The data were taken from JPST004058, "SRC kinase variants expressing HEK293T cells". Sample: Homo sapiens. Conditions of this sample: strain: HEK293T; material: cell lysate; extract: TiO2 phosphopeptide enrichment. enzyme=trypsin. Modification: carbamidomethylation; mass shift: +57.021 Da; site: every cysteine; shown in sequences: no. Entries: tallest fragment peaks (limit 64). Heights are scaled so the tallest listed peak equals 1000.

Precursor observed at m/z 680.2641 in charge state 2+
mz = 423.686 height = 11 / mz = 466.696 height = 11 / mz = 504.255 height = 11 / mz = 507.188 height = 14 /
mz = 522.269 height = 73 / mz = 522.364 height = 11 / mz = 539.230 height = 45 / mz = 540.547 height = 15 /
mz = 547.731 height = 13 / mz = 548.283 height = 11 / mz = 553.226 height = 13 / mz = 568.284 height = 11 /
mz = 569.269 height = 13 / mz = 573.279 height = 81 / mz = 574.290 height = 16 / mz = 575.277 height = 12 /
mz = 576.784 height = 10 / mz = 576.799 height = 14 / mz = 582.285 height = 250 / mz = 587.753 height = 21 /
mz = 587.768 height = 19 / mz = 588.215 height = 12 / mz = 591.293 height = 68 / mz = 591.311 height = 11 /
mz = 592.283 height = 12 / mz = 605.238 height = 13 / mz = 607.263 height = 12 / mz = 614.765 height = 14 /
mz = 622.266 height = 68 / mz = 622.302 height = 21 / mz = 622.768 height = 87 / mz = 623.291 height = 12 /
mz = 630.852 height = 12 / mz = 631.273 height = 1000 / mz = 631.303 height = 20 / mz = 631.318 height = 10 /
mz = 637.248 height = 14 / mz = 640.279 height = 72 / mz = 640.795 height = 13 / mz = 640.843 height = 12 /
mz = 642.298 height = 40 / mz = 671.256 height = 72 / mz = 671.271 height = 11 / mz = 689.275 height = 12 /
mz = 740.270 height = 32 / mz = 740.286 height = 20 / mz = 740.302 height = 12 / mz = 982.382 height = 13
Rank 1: SPYS(ph)RS(ph)PYSR
P(correct): 55%
Also possible: SPY(ph)SRS(ph)PYSR, 30%; anything else, 15%
These differ only in where the modification sits.
Source protein: Serine/arginine-rich splicing factor 8 (SRSF8, Q9BRL6)
Position in protein: 158-167
Taxon: Homo sapiens
Measured neutral mass: 1358.514 Da
Matched peaks, taking the likeliest candidate: p-H3PO4 2+ at 631.273; b5-H3PO4 at 573.279; y4 at 522.269; b5 at 671.256; y5-H3PO4 at 591.293; y8-H3PO4 2+ at 539.230; b6-H3PO4 at 740.270; y9-H3PO4 2+ at 587.753; y5 at 689.275; y8 2+ at 588.215; y4-H2O at 504.255